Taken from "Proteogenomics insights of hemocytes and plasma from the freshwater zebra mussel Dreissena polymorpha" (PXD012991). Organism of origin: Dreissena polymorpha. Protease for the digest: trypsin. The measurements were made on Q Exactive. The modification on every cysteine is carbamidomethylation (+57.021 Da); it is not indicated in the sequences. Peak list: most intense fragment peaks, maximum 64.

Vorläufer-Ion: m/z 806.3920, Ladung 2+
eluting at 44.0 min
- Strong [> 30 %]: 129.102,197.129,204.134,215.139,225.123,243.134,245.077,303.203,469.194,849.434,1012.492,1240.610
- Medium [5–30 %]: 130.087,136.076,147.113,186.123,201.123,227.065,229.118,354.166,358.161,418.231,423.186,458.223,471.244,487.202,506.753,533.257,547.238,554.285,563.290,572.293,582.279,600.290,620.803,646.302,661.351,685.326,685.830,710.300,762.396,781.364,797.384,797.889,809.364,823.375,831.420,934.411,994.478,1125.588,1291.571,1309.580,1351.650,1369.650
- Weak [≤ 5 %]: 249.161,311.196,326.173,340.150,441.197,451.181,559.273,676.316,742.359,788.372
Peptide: ELEDLYSTKDDVGK
Match confidence: confident
Other possibilities: none found
Modified residues: none | Molecular formula: C69H110N16O28 | Monoisotopic mass: 1610.7675 Da | Error: +1.2 ppm | Intensity explained: 88% | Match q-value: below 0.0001
Ion assignments: y1-H2O (129.102), y1-NH3 (130.087), Y immonium (136.076), y1 (147.113), y2-H2O (186.123), int(DL-CO) (201.123), y2 (204.134), a2 (215.139), b2-H2O (225.123), int(ED-H2O) (227.065), int(DL) (229.118), b2 (243.134), int(ED) (245.077), y3 (303.203), int(LED-H2O) (340.150), b3-H2O (354.166), int(LED) (358.161), y4 (418.231), int(KDDV) (458.223), b4-H2O (469.194), int(LEDL) (471.244), b4 (487.202), y9^2 (506.753), y5 (533.257), y10-H2O^2 (554.285), y10^2 (563.290), a5 (572.293), b5-H2O (582.279), b5 (600.290), y11^2 (620.803), y6 (661.351), y12-H2O^2 (676.316), y12^2 (685.326), y12^2 iso1 (685.830), y7 (762.396), prec-H2O^2 (797.384), prec-NH3^2 (797.889), y8-H2O (831.420), y8 (849.434), y9-H2O (994.478), y9 (1012.492), y10 (1125.588), y11 (1240.610), b11-H2O (1291.571), b11 (1309.580), y12-H2O (1351.650), y12 (1369.650)